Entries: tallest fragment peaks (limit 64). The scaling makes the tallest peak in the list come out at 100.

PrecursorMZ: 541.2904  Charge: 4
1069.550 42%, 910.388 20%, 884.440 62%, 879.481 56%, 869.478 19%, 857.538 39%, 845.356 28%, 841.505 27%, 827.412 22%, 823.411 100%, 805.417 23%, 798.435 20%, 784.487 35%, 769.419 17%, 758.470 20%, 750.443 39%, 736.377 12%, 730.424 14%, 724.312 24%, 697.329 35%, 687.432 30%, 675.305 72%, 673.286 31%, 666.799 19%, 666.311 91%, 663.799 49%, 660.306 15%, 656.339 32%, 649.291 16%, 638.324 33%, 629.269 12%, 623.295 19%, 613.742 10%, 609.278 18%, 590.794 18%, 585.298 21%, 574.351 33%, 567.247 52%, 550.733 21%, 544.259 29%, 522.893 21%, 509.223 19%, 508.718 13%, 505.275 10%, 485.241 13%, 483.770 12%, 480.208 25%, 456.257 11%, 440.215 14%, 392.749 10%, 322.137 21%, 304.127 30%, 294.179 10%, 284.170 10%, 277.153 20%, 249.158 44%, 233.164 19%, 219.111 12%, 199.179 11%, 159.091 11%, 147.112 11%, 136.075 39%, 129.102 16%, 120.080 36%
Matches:
#1 YLYLGQILEGKDALEATHK (secure)
Modified residues: none
Chemical formula: C99H156N24O30
Cleavages seen: 11 of 18
Protein: TPR-like protein (PPAR00522_LOCUS16789, A0A7S0VD79)
Precursor neutral mass: 2161.132 Da
Residues the ladder does not order: Y1-L2, G5-I7, L8-E9, G10-K11, A13-L14, A16-T17
Peaks accounted for: 147.112: y1 +K; 284.170: y2 +H; 456.257: y4 +AT; 585.298: y5 +E; 769.419: y7 +AL; 884.440: y8 +D; 1069.550: y10 +GK; 656.339: y12(2+) +LE; 805.417: y15(2+) +GQI; 277.153: b2 +YL; 440.215: b3 +Y; 129.102: y1-H2O; 590.794: y11-H2O(2+); 249.158: a2; 136.075: immonium Y

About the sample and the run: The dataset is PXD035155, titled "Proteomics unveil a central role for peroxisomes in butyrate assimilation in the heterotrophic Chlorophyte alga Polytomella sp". Sample source (organism): Polytomella sp. SAG 198.80. The study asks which metabolic pathways let the non-photosynthetic green alga Polytomella sp. assimilate butyrate, a volatile fatty acid found in dark fermentation effluents. Cells were grown on acetate or butyrate at 1 gC/L, sampled in exponential phase and compared by label-free quantitative proteomics, with three biological replicates per carbon source. Sample conditions: strain: SAG 198.80; material: cells; medium: HAP medium with acetate (1 gC/L); time: exponential growth phase. Cleavage enzyme: trypsin. The mass spectrometer was Q Exactive HF.